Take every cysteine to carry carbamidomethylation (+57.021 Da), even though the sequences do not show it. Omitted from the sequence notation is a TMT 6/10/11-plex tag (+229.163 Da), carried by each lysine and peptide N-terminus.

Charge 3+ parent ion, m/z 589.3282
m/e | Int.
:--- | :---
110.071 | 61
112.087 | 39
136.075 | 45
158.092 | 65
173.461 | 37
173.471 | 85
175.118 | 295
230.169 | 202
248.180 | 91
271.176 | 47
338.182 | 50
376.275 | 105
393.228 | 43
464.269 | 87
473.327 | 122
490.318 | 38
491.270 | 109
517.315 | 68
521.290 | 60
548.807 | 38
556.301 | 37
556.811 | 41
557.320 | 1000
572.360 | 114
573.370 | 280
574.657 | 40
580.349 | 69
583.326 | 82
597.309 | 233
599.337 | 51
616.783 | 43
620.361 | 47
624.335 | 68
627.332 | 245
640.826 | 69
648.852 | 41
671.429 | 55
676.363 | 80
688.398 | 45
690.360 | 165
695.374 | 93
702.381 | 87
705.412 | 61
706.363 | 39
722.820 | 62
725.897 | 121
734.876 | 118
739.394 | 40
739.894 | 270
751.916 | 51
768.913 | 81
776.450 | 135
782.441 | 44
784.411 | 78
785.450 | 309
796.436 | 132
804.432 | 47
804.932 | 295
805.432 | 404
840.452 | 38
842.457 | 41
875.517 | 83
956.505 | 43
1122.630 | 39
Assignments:
y1 175.12
y5 573.37
y6 688.40
y7 785.45
y7(2+) 393.23
y12(2+) 695.37
b2 464.27
b3 627.33
b6(2+) 491.27
b8(2+) 597.31
b9(2+) 640.83
b10(2+) 690.36
b11(2+) 739.89
b12(2+) 796.44
y1-17 158.09
y2-17 271.18
y10-17 1122.63
a3 599.34
p-18(3+) 583.33
Imm-R-17 112.09
Imm-Y 136.08
intact tag 230.17
What it could be:
1) FSYPTRPDSVVLR, 99%
Modifications: only the fixed ones | Mass error: -5.5 ppm | Bonds covered: 10 of 12 | Residues the ladder does not order: P4-R6

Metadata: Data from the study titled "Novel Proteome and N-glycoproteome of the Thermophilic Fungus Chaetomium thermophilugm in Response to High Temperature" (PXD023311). Source organism: Thermochaetoides thermophila. Enzyme used for proteolysis: trypsin. Which instrument and fragmentation? Q Exactive Plus and HCD.